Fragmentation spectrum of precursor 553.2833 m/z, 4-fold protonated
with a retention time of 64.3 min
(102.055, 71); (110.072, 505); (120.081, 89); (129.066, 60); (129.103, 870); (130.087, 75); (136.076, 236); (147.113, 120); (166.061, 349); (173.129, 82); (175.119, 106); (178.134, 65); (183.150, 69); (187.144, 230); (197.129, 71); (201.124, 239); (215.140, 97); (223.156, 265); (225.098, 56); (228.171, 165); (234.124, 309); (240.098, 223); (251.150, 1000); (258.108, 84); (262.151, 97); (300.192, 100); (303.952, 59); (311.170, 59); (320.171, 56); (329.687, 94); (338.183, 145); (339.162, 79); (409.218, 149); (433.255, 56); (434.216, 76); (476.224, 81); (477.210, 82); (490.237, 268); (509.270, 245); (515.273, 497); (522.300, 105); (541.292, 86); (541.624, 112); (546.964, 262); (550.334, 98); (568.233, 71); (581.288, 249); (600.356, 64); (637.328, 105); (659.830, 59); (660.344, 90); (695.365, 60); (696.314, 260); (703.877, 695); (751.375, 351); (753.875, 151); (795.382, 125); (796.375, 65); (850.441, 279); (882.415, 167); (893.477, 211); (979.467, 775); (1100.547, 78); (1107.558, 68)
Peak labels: y1 at 147.113 | y9 at 1100.547 | y13(2+) at 753.875 | y1-H2O at 129.103 | y1-NH3 at 130.087 | y15-NH3(2+) at 850.441 | b3-H2O at 339.162 | b4-H2O at 476.224 | b4-NH3 at 477.210 | b12-NH3(2+) at 659.830 | imm H at 110.072 | imm Y at 136.076
Sequence: QLDHPLPTAHPQVTYAYMK
Posterior probability: 60%
Observed mass: 2209.104 Da
Probably co-isolated: LHSLVKPSVDFVC[+57.0215]R (3+), giving y1 at 175.119 | b2 at 251.150 | b3 at 338.183 | y3 at 434.216 | b5 at 550.334 | y4 at 581.288 | y5 at 696.314 | y6 at 795.382 | y7 at 882.415 | y8 at 979.467 | y9 at 1107.558

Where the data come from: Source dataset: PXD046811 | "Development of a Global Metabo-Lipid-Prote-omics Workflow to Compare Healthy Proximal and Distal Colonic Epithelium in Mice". The sample analysed here came from Mus musculus. The proteins underwent trypsin digestion. How were the spectra acquired? On Q Exactive HF-X, using HCD.